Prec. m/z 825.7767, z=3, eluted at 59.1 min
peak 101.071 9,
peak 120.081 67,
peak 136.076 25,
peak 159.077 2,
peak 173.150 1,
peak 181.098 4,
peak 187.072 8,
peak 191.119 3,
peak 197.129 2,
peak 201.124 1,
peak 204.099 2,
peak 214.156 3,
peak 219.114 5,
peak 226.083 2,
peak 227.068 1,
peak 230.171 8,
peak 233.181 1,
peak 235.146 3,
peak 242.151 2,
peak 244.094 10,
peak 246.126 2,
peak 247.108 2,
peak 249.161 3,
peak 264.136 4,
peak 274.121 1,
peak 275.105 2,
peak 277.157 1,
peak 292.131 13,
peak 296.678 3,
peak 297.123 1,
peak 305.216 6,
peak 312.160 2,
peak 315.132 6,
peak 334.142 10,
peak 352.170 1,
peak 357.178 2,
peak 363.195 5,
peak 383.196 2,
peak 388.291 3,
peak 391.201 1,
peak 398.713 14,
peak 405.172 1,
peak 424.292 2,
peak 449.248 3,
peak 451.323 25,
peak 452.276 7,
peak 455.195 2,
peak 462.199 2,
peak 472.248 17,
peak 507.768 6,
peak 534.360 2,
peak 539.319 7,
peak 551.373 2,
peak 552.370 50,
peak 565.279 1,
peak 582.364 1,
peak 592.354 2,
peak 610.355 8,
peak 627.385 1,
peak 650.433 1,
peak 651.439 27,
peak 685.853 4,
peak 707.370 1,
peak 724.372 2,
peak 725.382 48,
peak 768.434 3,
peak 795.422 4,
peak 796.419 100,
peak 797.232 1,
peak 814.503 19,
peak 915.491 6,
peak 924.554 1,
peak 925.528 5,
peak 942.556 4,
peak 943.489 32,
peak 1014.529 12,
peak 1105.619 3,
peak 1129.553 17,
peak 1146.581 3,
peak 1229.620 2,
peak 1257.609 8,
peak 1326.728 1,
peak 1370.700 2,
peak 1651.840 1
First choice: (+304.21)-FSADAFADQLYQYVTK(+304.21) (0.99)
Mods: a TMTpro tag on the N-terminus and a TMTpro tag on K16
Molecular formula: C103[13C]14H173N21[15N]4O33
Theoretical neutral mass: 2474.2979 Da
Mass error: +4.2 ppm
Taxon: Mus musculus
Measured neutral mass: 2474.308 Da
Residues the ladder does not order: F1-S2
Assignments: 451.32: y(1), 552.37: y(2), 651.44: y(3), 814.50: y(4), 942.56: y(5), 1105.62: y(6), 539.32: b(2), 610.36: b(3), 725.38: b(4), 796.42: b(5), 943.49: b(6), 1014.53: b(7), 1129.55: b(8), 1257.61: b(9), 1370.70: b(10), 534.36: y(2)-H2O, 924.55: y(5)-H2O, 925.53: y(5)-NH3, 707.37: b(4)-H2O, 424.29: a(1), 582.36: a(3), 915.49: a(6), 1229.62: a(9), 159.08: internal SA, 187.07: internal AD, 191.12: internal AF-CO, 201.12: internal VT, 214.16: internal QL-CO, 219.11: internal AF, 242.15: internal QL, 244.09: internal DQ, 249.16: internal LY-CO, 264.14: internal YQ-CO, 277.16: internal LY, 292.13: internal YQ, 315.13: internal ADQ, 334.14: internal DAF, 357.18: internal DQL, 391.20: internal QYV, 455.20: internal YQY, 462.20: internal FADQ, 101.07: immonium Q, 120.08: immonium F, 136.08: immonium Y, 305.22: intact tag

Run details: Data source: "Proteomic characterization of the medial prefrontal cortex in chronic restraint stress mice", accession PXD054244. The sample is from Mus musculus. The sample: material: medial prefrontal cortex. Protein digestion was performed with trypsin. Run on Orbitrap Fusion Lumos.